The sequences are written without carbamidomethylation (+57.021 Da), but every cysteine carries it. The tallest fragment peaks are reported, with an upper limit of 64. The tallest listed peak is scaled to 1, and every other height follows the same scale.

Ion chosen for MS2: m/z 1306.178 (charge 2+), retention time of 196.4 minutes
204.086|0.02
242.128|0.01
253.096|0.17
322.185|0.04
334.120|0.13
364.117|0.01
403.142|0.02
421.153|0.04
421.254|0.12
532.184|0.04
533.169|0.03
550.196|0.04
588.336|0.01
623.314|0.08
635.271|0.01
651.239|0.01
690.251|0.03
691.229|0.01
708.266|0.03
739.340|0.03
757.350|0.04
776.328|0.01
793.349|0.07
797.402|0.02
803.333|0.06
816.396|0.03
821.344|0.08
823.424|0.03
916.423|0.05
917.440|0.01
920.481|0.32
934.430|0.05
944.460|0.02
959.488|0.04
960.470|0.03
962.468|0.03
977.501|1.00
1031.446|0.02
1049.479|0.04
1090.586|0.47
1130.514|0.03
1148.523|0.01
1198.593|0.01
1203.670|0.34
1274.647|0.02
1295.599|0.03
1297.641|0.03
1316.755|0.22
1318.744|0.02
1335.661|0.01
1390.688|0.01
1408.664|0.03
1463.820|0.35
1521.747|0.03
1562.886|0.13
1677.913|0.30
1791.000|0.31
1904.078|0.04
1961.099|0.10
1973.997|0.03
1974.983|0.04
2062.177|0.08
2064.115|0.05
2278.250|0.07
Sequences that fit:
  WM[Oxidation]SETGIIDVFLLLGPSISDVFR (98%)
Modifications: oxidation on M2
Calculated monoisotopic mass: 2610.3404 Da
Share of listed intensity explained: 89%
Bond coverage: 18 of 22
Protein: Neutral alpha-glucosidase AB (GANAB, Q14697)
Location: 355-377
Order not shown by the fragments: W1-M2, S17-I18, S19-D20, F22-R23
Explained peaks: y9 977.501, y10 1090.586, y13 1463.820, y11 1203.670, y8 920.481, y16 1791.000, y15 1677.913, y12 1316.755, b2 334.120, y14 1562.886, y3 421.254, y18 1961.099, b7 821.344, y5 623.314, y19 2062.177, y21 2278.250, a7 793.349, b7-H2O 803.333, b8-H2O 916.423, b8 934.430, b7-CH4SO 757.350, b4-H2O 532.184, y17 1904.078, b3 421.153, b4 550.196, y9-H2O 959.488, y2 322.185, b12 1408.664, b13 1521.747, precursor-NH3++ 1297.641, y9-NH3 960.470, b11 1295.599, y7 823.424, b10-H2O 1130.514, b6 708.266, b6-H2O 690.251, b9-H2O 1031.446, b3-H2O 403.142, b10 1148.523, int M[Oxidation]SE 364.117, b5 651.239

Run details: Sample origin: Homo sapiens. Enzyme: trypsin. The peptide ions were fragmented by HCD.